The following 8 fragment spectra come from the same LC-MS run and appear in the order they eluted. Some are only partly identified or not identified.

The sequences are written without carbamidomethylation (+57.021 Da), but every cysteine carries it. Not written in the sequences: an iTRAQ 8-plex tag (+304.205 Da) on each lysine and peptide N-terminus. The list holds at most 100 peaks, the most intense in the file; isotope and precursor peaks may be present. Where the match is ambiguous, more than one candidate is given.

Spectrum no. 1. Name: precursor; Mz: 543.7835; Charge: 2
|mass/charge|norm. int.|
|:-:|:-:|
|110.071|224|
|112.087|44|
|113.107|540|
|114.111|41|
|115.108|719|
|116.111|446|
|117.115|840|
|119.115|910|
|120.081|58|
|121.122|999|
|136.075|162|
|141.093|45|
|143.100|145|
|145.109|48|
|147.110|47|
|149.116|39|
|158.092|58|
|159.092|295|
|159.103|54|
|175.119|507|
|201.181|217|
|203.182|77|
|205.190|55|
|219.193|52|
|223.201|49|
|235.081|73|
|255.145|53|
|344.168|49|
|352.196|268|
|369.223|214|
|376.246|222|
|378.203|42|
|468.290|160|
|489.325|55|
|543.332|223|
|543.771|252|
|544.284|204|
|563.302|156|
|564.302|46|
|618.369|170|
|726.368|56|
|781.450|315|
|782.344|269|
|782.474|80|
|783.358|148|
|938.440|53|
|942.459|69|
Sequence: no peptide assigned

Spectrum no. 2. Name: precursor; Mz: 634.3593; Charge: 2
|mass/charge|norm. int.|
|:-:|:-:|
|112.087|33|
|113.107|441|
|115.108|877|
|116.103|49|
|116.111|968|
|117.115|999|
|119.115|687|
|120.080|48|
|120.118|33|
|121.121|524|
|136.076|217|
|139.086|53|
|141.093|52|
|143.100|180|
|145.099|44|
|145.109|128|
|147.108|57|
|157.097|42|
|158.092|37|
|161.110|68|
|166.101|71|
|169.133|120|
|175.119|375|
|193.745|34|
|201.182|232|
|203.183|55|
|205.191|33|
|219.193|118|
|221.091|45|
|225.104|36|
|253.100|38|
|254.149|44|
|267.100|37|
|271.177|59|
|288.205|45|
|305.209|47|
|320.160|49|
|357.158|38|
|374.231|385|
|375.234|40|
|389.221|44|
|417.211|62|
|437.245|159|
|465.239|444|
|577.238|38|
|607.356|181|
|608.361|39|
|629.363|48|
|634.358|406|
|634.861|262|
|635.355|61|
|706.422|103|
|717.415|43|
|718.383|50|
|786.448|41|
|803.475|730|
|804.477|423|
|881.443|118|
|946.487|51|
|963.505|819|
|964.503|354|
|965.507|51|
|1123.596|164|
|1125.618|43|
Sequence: CPVGYVLR
P(correct): 0.98
Molecular formula: C50[13C]7H94N15[15N]O14S
Precursor mass error: -1.6 ppm
Bond coverage: 7 of 7
Order not shown by the fragments: none
Labelled peaks: 112.09 imm R-NH3, 113.11 reporter ion, 115.11 reporter ion, 116.10 reporter ion, 116.11 reporter ion, 117.12 reporter ion, 119.12 reporter ion, 120.12 reporter ion, 121.12 reporter ion, 136.08 imm Y, 157.10 VG internal, 158.09 y1-NH3, 175.12 y1, 221.09 GY internal, 254.15 PVG internal, 271.18 y2-NH3, 288.21 y2, 305.21 intact tag, 320.16 VGY internal, 417.21 PVGY internal, 437.25 a1, 465.24 b1, 607.36 y5, 608.36 y5 M+1, 629.36 PVGYVL internal, 634.36 precursor++, 634.86 precursor++ M+1, 706.42 y6, 718.38 b4, 786.45 y7-NH3, 803.48 y7, 804.48 y7 M+1, 881.44 b5

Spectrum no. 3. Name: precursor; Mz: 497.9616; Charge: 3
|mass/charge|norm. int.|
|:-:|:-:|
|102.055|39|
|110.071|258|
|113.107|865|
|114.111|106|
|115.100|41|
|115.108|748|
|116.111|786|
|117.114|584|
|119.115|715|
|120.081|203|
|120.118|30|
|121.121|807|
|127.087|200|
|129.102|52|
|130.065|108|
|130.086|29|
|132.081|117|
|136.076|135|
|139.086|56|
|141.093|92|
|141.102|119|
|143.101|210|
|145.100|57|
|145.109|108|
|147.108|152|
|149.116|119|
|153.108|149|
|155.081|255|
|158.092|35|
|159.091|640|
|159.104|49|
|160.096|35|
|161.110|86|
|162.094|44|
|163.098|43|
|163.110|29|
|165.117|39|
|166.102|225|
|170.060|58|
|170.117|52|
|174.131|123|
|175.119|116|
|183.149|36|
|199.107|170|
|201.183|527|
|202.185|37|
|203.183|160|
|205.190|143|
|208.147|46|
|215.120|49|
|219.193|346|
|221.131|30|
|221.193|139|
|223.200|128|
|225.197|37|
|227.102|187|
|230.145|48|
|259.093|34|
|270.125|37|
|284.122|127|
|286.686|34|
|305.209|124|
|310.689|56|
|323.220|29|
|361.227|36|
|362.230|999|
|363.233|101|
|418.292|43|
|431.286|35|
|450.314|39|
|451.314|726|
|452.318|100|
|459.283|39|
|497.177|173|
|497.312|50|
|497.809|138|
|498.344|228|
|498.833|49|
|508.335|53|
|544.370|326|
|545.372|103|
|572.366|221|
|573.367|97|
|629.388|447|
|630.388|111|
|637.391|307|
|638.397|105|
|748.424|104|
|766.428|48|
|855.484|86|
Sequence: GPIGPEGEK
P(correct): 0.80
Could also be: another sequence or form, probability 0.20
Labelled peaks: 102.06 imm E, 113.11 reporter ion, 114.11 reporter ion, 115.11 reporter ion, 116.11 reporter ion, 117.11 reporter ion, 119.12 reporter ion, 120.12 reporter ion, 121.12 reporter ion, 284.12 GPE internal, 305.21 intact tag, 362.23 b1, 363.23 b1 M+1, 431.29 a2, 451.31 y1, 452.32 y1 M+1, 459.28 b2, 544.37 a3, 545.37 a3 M+1, 572.37 b3, 573.37 b3 M+1, 629.39 b4, 630.39 b4 M+1, 766.43 y4, 855.48 b6

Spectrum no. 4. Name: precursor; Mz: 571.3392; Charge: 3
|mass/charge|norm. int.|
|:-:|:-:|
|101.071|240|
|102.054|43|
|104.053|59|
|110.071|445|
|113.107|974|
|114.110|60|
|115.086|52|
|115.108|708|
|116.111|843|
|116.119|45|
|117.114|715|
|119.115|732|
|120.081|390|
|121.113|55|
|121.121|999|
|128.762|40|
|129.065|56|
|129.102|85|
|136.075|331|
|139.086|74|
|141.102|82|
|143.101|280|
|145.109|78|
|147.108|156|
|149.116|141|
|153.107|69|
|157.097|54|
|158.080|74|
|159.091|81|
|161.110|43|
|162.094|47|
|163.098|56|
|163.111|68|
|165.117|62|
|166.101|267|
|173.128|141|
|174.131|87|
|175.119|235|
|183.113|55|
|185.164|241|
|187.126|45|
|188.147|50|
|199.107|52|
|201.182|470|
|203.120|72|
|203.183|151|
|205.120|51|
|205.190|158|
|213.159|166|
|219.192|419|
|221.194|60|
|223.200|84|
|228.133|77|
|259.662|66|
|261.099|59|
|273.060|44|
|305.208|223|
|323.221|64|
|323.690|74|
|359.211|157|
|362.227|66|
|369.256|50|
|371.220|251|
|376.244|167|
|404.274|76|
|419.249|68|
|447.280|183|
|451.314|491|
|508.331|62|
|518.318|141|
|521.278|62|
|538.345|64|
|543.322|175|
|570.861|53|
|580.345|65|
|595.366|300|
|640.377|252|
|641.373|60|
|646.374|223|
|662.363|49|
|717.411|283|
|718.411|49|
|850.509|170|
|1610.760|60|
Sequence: NVQATEGRTK
P(correct): 0.45
Could also be: another sequence or form, probability 0.55
Labelled peaks: 101.07 imm Q, 102.05 imm E, 113.11 reporter ion, 114.11 reporter ion, 115.11 reporter ion, 116.11 reporter ion, 116.12 reporter ion, 117.11 reporter ion, 119.12 reporter ion, 121.11 reporter ion, 121.12 reporter ion, 305.21 intact tag, 419.25 b1, 451.31 y1, 518.32 b2, 646.37 b3, 717.41 b4, 718.41 b4 M+1

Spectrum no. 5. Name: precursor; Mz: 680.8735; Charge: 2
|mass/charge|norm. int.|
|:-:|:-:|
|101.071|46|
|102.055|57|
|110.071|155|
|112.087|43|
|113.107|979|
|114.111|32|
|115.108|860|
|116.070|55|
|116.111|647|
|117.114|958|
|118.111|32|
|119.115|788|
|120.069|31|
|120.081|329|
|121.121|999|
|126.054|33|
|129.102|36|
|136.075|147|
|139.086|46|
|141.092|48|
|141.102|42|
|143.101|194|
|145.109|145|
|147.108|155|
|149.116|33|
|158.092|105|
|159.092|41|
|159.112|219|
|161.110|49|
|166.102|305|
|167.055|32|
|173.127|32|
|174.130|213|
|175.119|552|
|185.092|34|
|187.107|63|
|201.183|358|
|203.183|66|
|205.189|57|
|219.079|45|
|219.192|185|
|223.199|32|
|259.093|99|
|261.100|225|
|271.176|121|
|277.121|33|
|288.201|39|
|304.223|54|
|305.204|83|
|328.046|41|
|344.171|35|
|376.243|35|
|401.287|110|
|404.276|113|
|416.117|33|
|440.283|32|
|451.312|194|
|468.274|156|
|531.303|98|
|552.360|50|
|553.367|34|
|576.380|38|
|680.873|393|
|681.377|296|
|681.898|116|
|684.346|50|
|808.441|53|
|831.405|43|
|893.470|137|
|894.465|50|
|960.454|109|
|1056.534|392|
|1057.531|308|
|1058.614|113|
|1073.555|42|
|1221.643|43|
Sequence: YSEFELLR
P(correct): 0.85
Could also be: another sequence or form, probability 0.15
Molecular formula: C56[13C]7H97N14[15N]O18
Precursor mass error: -1.2 ppm
Bond coverage: 6 of 7
Order not shown by the fragments: S2-E3
Labelled peaks: 102.06 imm E, 112.09 imm R-NH3, 113.11 reporter ion, 114.11 reporter ion, 115.11 reporter ion, 116.11 reporter ion, 117.11 reporter ion, 118.11 reporter ion, 119.12 reporter ion, 121.12 reporter ion, 136.08 imm Y, 158.09 y1-NH3, 175.12 y1, 271.18 y2-NH3, 288.20 y2, 401.29 y3, 440.28 a1, 468.27 b1, 680.87 precursor++, 681.38 precursor++ M+1, 684.35 b3, 831.41 b4, 893.47 y7, 894.47 y7 M+1, 960.45 b5, 1073.56 b6

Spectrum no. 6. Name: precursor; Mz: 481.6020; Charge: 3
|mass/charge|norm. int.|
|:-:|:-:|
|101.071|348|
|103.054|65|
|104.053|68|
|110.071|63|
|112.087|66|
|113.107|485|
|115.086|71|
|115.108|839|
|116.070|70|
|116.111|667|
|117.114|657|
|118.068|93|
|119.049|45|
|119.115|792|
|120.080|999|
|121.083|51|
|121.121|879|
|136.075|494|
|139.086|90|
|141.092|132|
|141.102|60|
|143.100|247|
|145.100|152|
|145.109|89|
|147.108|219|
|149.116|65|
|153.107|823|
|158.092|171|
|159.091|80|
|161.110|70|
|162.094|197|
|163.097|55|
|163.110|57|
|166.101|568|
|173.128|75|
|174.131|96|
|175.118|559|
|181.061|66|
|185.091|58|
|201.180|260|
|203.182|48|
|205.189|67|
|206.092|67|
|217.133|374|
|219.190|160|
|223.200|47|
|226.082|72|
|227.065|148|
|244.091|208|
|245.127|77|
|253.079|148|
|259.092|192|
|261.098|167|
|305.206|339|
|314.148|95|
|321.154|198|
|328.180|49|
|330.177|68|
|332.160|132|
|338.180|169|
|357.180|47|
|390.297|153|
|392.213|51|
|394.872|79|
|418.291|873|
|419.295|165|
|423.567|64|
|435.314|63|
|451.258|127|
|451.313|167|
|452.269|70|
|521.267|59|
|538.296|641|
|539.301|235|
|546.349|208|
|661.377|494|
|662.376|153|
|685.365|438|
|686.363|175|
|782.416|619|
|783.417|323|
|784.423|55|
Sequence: LQDPFSLYR
P(correct): 0.99
Molecular formula: C60[13C]7H103N16[15N]O18
Precursor mass error: -2.1 ppm
Bond coverage: 8 of 8
Order not shown by the fragments: none
Labelled peaks: 101.07 imm Q, 112.09 imm R-NH3, 113.11 reporter ion, 115.11 reporter ion, 116.11 reporter ion, 117.11 reporter ion, 119.12 reporter ion, 121.12 reporter ion, 136.08 imm Y, 158.09 y1-NH3, 175.12 y1, 217.13 PF-CO internal, 244.09 QD internal, 245.13 PF internal, 314.15 PFS-H2O internal, 321.15 y2-NH3, 332.16 PFS internal, 338.18 y2, 390.30 a1, 418.29 b1, 419.30 b1 M+1, 451.26 y3, 521.27 y4-NH3, 538.30 y4, 539.30 y4 M+1, 546.35 b2, 661.38 b3, 662.38 b3 M+1, 685.37 y5, 686.36 y5 M+1, 782.42 y6, 783.42 y6 M+1, 784.42 y6 M+2

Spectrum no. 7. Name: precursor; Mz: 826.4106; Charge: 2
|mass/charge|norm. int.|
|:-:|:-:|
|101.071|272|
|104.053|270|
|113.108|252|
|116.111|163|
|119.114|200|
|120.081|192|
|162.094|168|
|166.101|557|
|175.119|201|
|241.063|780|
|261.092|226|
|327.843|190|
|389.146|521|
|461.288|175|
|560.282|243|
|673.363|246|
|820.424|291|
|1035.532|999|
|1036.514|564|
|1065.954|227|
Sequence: no confident match

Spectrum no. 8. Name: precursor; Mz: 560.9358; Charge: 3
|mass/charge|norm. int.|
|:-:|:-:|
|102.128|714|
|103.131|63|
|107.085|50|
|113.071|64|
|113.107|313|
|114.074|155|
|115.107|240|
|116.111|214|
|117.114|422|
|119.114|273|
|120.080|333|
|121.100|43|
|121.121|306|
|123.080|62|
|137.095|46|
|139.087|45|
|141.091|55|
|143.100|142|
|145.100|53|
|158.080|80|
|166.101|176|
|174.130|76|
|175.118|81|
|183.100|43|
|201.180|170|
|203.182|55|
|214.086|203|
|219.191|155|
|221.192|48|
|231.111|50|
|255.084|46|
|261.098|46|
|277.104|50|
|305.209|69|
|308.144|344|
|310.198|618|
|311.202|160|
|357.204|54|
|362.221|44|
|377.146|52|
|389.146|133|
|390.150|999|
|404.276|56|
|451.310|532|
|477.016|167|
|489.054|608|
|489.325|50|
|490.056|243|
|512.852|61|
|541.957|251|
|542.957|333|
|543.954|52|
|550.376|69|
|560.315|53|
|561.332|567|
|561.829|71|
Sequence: unidentified

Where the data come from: Digested with trypsin. Recorded on Q Exactive.